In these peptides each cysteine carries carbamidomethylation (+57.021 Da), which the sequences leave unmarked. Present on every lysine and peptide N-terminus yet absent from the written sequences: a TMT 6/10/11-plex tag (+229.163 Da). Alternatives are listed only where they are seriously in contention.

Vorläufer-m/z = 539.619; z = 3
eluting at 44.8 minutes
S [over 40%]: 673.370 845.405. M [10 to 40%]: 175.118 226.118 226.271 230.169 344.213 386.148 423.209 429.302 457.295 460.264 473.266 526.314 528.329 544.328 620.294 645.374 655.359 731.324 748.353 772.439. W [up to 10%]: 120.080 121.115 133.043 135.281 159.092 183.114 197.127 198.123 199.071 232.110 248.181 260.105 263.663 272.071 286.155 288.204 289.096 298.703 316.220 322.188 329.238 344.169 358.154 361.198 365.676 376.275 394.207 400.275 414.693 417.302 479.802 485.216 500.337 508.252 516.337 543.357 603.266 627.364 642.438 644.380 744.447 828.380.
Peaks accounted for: y1 +R 175.118, y2 +W 361.198, y3 +V 460.264, y4 +C 620.294, y5 +Q 748.353, y6 +P 845.405, y6++ 423.209, b1 +N 344.213, b2 +L 457.295, b3 +S 544.328, b4 +E 673.370, b5 +V 772.439, y2-NH3 344.169, y4-NH3 603.266, y5-NH3 731.324, y6-NH3 828.380, y6-NH3++ 414.693, b3-H2O 526.314, b4-H2O 655.359, a1 316.220, a2 429.302, a3 516.337, a4 645.374, a5 744.447, internal-VP 197.127, internal-PQ-CO 198.123, internal-PQ 226.118, internal-CV-CO 232.110, internal-CV 260.105, internal-VW 286.155, internal-QC 289.096, internal-PQC 386.148, internal-VPQC 485.216, imm. C(cam) 133.043, imm. W 159.092, tag ion 230.169
First choice: NLSEVPQCVWR - firm, 99%
Modified residues: only the fixed ones
Formula: C68[13C]4H114N19[15N]O20S
Theoretical neutral mass: 1615.8344 Da
Share of listed intensity explained: 80%
Backbone bonds with an ion: 10 of 10
Protein's organism: Homo sapiens
Precursor neutral mass: 1615.835 Da
Order not fixed by the main ion series: none

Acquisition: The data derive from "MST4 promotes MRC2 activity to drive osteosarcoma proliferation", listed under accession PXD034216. Taxonomy: Homo sapiens. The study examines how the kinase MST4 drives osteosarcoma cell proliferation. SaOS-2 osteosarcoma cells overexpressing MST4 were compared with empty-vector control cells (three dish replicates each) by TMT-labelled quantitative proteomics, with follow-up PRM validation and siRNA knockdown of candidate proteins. Sample details: strain: SaOS-2; material: osteosarcoma cells; tmt mix: MST4 overexpression and empty vector control, three replicates each. Proteolysis was carried out with trypsin. Instrument: Orbitrap Fusion (fragmentation by HCD).